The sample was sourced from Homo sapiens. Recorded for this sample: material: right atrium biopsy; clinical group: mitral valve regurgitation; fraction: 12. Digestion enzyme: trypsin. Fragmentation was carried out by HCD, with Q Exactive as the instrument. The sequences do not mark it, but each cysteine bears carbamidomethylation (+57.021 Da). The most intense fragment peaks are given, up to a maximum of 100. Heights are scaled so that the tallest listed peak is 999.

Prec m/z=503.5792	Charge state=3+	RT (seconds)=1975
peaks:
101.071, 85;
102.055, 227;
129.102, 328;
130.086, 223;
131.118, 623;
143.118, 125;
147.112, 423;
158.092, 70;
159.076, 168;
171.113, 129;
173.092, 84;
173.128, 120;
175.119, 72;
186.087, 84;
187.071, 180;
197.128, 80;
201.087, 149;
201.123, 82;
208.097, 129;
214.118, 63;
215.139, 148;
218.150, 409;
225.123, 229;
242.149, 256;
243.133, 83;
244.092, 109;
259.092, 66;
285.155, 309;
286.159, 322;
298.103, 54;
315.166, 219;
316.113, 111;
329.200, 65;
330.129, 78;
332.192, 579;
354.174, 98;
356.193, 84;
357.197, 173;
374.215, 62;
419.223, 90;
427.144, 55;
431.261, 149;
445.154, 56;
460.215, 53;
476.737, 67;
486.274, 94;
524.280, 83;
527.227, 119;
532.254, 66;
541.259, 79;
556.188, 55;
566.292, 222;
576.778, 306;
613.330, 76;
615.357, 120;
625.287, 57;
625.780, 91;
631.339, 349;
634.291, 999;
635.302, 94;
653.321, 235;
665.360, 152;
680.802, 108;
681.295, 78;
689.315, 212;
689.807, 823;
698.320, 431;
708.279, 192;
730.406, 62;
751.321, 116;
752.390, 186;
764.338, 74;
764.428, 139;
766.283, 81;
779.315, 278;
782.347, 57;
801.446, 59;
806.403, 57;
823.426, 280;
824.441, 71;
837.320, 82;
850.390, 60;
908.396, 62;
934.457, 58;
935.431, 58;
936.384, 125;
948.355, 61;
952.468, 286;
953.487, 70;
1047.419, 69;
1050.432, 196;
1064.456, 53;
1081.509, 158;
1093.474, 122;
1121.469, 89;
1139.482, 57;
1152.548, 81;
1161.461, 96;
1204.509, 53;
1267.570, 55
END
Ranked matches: {"LQDAEEAVEAVNAK and a sodium ion in place of a proton (+21.982 Da), position not fixed by the fragments": 0.90}
Taxon: Homo sapiens
Measured neutral mass: 1507.716 Da
Interpreted peaks:
634.291	y12++
689.807	y13-NH3++
332.192	y3
698.320	y13++
147.112	y1
218.150	y2
631.339	y6
129.102	y1-H2O
285.155	int. AVN
576.778	y11++
952.468	y9
779.315	b7
242.149	b2
225.123	b2-NH3
102.055	immonium E
130.086	y1-NH3
315.166	y3-NH3
689.315	y13-H2O++
708.279	b6
187.071	int. DA
357.197	y7-NH3++
159.076	int. DA-CO
1081.509	y10
201.087	int. AE
431.261	y4
171.113	int. AV
143.118	int. AV-CO
751.321	a7
316.113	int. DAE
244.092	int. QD
625.780	y12-NH3++
101.071	immonium Q
186.087	int. NA
173.092	int. AE-CO
356.193	int. AVNA
201.123	y2-NH3
1152.548	y11
541.259	y10++
613.330	y6-H2O
158.092	int. NA-CO
476.737	y9++
532.254	y10-H2O++
214.118	int. VN
730.406	y7
801.446	y8
934.457	y9-H2O
625.287	y12-H2O++
1267.570	y12
298.103	int. DAE-H2O